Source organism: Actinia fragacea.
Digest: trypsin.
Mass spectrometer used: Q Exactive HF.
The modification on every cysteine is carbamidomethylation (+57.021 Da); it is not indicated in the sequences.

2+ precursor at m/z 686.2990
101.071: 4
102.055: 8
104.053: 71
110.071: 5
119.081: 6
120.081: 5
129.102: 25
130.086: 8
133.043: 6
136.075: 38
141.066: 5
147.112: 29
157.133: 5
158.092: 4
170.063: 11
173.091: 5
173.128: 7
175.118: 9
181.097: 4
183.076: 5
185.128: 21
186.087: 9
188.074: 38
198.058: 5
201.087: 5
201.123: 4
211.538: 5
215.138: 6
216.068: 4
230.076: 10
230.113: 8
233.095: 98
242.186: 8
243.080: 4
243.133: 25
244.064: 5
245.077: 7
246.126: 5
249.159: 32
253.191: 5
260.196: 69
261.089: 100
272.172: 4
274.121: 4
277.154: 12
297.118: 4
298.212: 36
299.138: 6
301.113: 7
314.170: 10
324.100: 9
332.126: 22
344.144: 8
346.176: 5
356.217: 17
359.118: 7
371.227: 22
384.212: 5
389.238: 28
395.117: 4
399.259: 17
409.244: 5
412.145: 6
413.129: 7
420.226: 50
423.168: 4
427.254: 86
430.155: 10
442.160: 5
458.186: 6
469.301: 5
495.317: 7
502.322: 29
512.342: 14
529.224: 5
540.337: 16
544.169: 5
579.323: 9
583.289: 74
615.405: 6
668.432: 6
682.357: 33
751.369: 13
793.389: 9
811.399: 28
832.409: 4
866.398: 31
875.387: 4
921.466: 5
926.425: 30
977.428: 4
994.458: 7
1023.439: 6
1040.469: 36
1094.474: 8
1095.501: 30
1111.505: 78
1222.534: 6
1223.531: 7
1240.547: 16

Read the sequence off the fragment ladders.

The neutral mass is 1370.583 Da for the 2+ precursor at m/z 686.2990.

We read the y series from the C-terminus, starting from water plus a proton (19.018):
y1 147.112: +128.094 = K
y2 260.196: +113.084 = L/I
y3 420.226: +160.030 = C(+57.02)
y4 583.289: +163.063 = Y
y5 682.357: +99.068 = V
y6 811.399: +129.042 = E
y7 926.425: +115.026 = D
y8 1040.469: +114.044 = N
y9 1111.505: +71.036 = A
y10 1240.547: +129.042 = E
Gap between the last y ion and the whole peptide (MH+): 131.04 = M

b series | from N-terminus | start H+ (1.007):
b2 261.089: +260.082 = possibly E + M
b3 332.126: +71.037 = A

The matched peptide reads MEANDEVYCLK and has a calculated mass of 1370.585 Da. The masses do not tell L from I, so that choice is not read from the ladders.

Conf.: 99%
Labelled peaks: y1 (147.112), y2 (260.196), y3 (420.226), y4 (583.289), y5 (682.357), y6 (811.399), y7 (926.425), y8 (1040.469), y9 (1111.505), y10 (1240.547), b2 (261.089), b3 (332.126), y1-H2O (129.102), y1-NH3 (130.086), y2-H2O (242.186), y6-H2O (793.389), y8-NH3 (1023.439), y9-NH3 (1094.474), y10-H2O (1222.534), y10-NH3 (1223.531), b2-H2O (243.080), b5-NH3 (544.169), a2 (233.095), int. AN-CO (158.092), int. EA-CO (173.091), int. EA-H2O (183.076), int. AN (186.087), int. EA (201.087), int. ND (230.076), int. DE (245.077), int. CL-CO (246.126), int. CL (274.121), int. AND (301.113), int. YC (324.100), int. DEV (344.144), int. NDE (359.118), int. VYC (423.168), int. EAND (430.155), int. NDEV (458.186), Imm-E (102.055), Imm-M (104.053), Imm-C(cam) (133.043), Imm-Y (136.075)